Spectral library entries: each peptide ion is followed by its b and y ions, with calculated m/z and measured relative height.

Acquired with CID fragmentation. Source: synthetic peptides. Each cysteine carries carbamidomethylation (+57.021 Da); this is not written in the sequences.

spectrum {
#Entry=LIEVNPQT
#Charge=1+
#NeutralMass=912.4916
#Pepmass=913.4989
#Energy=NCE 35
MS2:
345.177|99.0 "y3"
356.218|14.0 "b3"
455.286|14.0 "b4"
459.220|52.0 "y4"
558.288|11.0 "y5"
569.329|100.0 "b5"
666.382|12.0 "b6"
687.331|11.0 "y6"
794.441|70.0 "b7"
800.415|5.0 "y7"
}

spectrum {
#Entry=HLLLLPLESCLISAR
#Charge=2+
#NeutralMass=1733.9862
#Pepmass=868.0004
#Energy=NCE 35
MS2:
251.150|3.0 "b2"
364.234|6.0 "b3"
477.318|15.0 "b4"
590.402|36.0 "b5"
719.387|1.0 "y6"
799.471|1.0 "y14(2+)"
800.539|3.0 "b7"
806.419|4.0 "y7"
929.582|2.0 "b8"
935.461|3.0 "y8"
1048.546|1.0 "y9"
1145.598|100.0 "y10"
1258.682|20.0 "y11"
1371.766|13.0 "y12"
1402.813|2.0 "b12"
1484.850|20.0 "y13"
}

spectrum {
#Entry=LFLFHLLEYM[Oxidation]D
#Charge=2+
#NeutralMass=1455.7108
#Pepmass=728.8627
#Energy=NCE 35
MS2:
261.160|4.0 "b2"
281.080|12.0 "y2"
374.244|2.0 "b3"
444.144|40.0 "y3"
521.312|2.0 "b4"
542.244|4.0 "y8(2+)"
573.186|14.0 "y4"
588.826|6.0 "b9(2+)"
598.786|100.0 "y9(2+)"
658.371|7.0 "b5"
662.344|24.0 "b10(2+)"
672.321|2.0 "y10(2+)"
686.270|6.0 "y5"
771.455|10.0 "b6"
799.354|6.0 "y6"
884.539|57.0 "b7"
936.413|5.0 "y7"
1013.582|76.0 "b8"
1083.482|9.0 "y8"
1176.645|36.0 "b9"
1196.566|20.0 "y9"
}

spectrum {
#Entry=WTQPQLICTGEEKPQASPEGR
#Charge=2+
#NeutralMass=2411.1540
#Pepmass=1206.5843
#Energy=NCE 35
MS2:
416.193|1.0 "b3"
458.236|8.0 "y4"
545.268|10.0 "y5"
616.305|5.0 "y6"
641.304|1.0 "b5"
642.813|2.0 "y12(2+)"
693.336|1.0 "y13(2+)"
754.388|4.0 "b6"
841.416|83.0 "y8"
867.472|6.0 "b7"
886.436|4.0 "y16(2+)"
950.465|2.0 "y17(2+)"
969.511|19.0 "y9"
998.991|100.0 "y18(2+)"
1027.503|3.0 "b8"
1063.021|9.0 "y19(2+)"
1098.554|14.0 "y10"
1119.528|4.0 "b20(2+)"
1128.551|4.0 "b9"
1185.572|8.0 "b10"
1227.596|3.0 "y11"
1284.618|13.0 "y12"
1314.615|4.0 "b11"
1385.666|11.0 "y13"
1443.657|6.0 "b12"
1545.696|21.0 "y14"
1571.752|7.0 "b13"
1658.780|11.0 "y15"
1771.864|2.0 "y16"
1796.864|1.0 "b15"
1867.901|2.0 "b16"
1954.933|2.0 "b17"
1996.976|3.0 "y18"
}

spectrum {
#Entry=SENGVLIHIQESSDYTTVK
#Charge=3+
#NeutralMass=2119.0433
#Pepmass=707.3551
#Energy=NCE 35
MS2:
217.082|4.0 "b2"
487.215|2.0 "b5"
600.299|2.0 "b6"
611.340|4.0 "y5"
635.812|6.0 "y11(2+)"
654.333|3.0 "b12(2+)"
697.849|1.0 "b13(2+)"
726.367|2.0 "y6"
755.363|1.0 "b14(2+)"
760.883|18.0 "y13(2+)"
813.399|4.0 "y7"
817.425|43.0 "y14(2+)"
850.442|1.0 "b8"
866.959|12.0 "y15(2+)"
895.470|27.0 "y16(2+)"
900.431|4.0 "y8"
952.492|100.0 "y17(2+)"
1029.474|4.0 "y9"
1157.532|2.0 "y10"
}

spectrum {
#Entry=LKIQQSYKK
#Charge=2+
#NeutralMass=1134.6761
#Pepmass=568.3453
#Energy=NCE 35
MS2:
242.186|22.0 "b2"
275.208|5.0 "y2"
327.184|1.0 "y5(2+)"
355.270|17.0 "b3"
438.271|6.0 "y3"
447.756|10.0 "y7(2+)"
483.329|4.0 "b4"
495.293|6.0 "b8(2+)"
511.803|42.0 "y8(2+)"
525.303|13.0 "y4"
611.388|4.0 "b5"
653.362|13.0 "y5"
698.420|3.0 "b6"
781.420|33.0 "y6"
861.483|20.0 "b7"
894.504|100.0 "y7"
989.578|42.0 "b8"
}

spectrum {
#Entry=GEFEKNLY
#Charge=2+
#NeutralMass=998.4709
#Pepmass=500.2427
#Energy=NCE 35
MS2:
182.081|50.0 "y1"
187.071|13.0 "b2"
295.165|7.0 "y2"
334.140|5.0 "b3"
407.211|45.0 "y6(2+)"
409.706|19.0 "b7(2+)"
463.182|6.0 "b4"
471.732|4.0 "y7(2+)"
537.303|10.0 "y4"
591.277|3.0 "b5"
666.346|14.0 "y5"
705.320|7.0 "b6"
813.414|33.0 "y6"
818.404|100.0 "b7"
}

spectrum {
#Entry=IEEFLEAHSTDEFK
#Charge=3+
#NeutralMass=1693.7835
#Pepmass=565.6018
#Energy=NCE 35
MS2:
243.134|10.0 "b2"
294.181|3.0 "y2"
372.177|2.0 "b3"
423.224|1.0 "y3"
467.717|3.0 "y8(2+)"
532.238|3.0 "y9(2+)"
588.780|5.0 "y10(2+)"
662.314|15.0 "y11(2+)"
701.312|3.0 "b12(2+)"
726.836|100.0 "y12(2+)"
791.357|30.0 "y13(2+)"
}

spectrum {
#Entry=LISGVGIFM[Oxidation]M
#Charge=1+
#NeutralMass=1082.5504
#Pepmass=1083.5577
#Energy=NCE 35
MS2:
444.162|47.0 "y3"
470.297|9.0 "b5"
527.319|32.0 "b6"
557.246|15.0 "y4"
614.268|36.0 "y5"
640.403|45.0 "b7"
713.336|23.0 "y6"
770.358|57.0 "y7"
787.471|36.0 "b8"
857.390|100.0 "y8"
934.507|51.0 "b9"
970.474|9.0 "y9"
}

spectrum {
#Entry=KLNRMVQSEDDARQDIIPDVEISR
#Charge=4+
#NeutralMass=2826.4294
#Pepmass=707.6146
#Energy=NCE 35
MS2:
262.151|2.0 "y2"
371.723|1.0 "b6(2+)"
375.235|6.0 "y3"
408.217|38.0 "y7(2+)"
435.753|2.0 "b7(2+)"
464.759|5.0 "y8(2+)"
479.269|1.0 "b8(2+)"
504.278|9.0 "y4"
543.790|3.0 "b9(2+)"
596.288|29.0 "b15(3+)"
601.303|7.0 "b10(2+)"
603.346|22.0 "y5"
624.310|6.0 "y16(3+)"
633.983|75.0 "b16(3+)"
643.371|3.0 "b5"
658.817|40.0 "b11(2+)"
671.678|18.0 "b17(3+)"
694.335|3.0 "b12(2+)"
696.006|5.0 "y18(3+)"
718.373|11.0 "y6"
742.439|5.0 "b6"
756.412|54.0 "y13(2+)"
772.386|1.0 "b13(2+)"
775.394|1.0 "b20(3+)"
813.926|5.0 "y14(2+)"
815.426|91.0 "y7"
818.408|4.0 "b21(3+)"
824.743|1.0 "y21(3+)"
836.415|2.0 "b14(2+)"
856.103|1.0 "b22(3+)"
862.757|10.0 "y22(3+)"
870.498|2.0 "b7"
871.439|8.0 "y15(2+)"
885.113|6.0 "b23(3+)"
893.929|19.0 "b15(2+)"
900.452|31.0 "y23(3+)"
928.510|6.0 "y8"
935.961|4.0 "y16(2+)"
950.471|96.0 "b16(2+)"
979.477|9.0 "y17(2+)"
1007.013|100.0 "b17(2+)"
1041.594|4.0 "y9"
1043.506|3.0 "y18(2+)"
1113.053|1.0 "b19(2+)"
1316.626|1.0 "b11"
}

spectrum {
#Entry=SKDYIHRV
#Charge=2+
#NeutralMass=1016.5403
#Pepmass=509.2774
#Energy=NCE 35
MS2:
216.134|27.0 "b2"
274.187|18.0 "y2"
331.161|23.0 "b3"
344.200|1.0 "y5(2+)"
372.687|2.0 "b6(2+)"
401.714|14.0 "y6(2+)"
411.246|52.0 "y3"
450.738|63.0 "b7(2+)"
465.761|13.0 "y7(2+)"
494.225|16.0 "b4"
524.330|37.0 "y4"
607.309|17.0 "b5"
687.394|54.0 "y5"
744.367|16.0 "b6"
802.421|100.0 "y6"
900.469|2.0 "b7"
}